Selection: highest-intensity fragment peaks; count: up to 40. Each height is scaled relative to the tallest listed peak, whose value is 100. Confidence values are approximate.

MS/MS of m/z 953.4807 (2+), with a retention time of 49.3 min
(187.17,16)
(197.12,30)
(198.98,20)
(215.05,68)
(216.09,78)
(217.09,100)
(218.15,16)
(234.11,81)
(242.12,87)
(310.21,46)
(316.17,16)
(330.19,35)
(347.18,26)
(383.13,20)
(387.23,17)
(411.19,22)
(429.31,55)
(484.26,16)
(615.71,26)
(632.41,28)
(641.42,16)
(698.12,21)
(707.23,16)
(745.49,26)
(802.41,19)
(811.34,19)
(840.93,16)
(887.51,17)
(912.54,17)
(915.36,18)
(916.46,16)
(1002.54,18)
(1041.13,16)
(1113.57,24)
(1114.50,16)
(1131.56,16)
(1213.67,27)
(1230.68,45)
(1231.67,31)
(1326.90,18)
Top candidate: ITLTPNGNTFNGISELQS
Confidence: very likely
Modified residues: none; Formula: C82H132N22O30; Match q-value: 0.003; Precursor neutral mass: 1904.947 Da; Specificity: one end was not made by the enzyme
Interpreted peaks:
- 187.17: a2
- 197.12: b2-18
- 215.05: b2
- 216.09: y2-18
- 217.09: y2-17
- 234.11: y2
- 310.21: b3-18
- 330.19: y3-17 or y6-17^2
- 347.18: y3
- 411.19: b4-18
- 429.31: b4
- 811.34: b8
- 912.54: b9
- 1213.67: b12-17
- 1230.68: b12
- 1231.67: b12 13C

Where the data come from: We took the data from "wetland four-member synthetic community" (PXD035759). Recorded for this sample: organism: Ruminiclostridium cellulolyticum + Desulfovibrio vulgaris + Methanospirillum hungatei + Methanosaeta concilii; strain: H10 + Hildenborough + JF-1 + GP6; material: cells (quad-culture cell pellet); medium: modified VM medium with 10 g/L cellulose. Protease used: trypsin. Note that the data were acquired on LTQ Orbitrap Elite with HCD fragmentation. Fragment masses are of low resolution, good to about 0.5 m/z.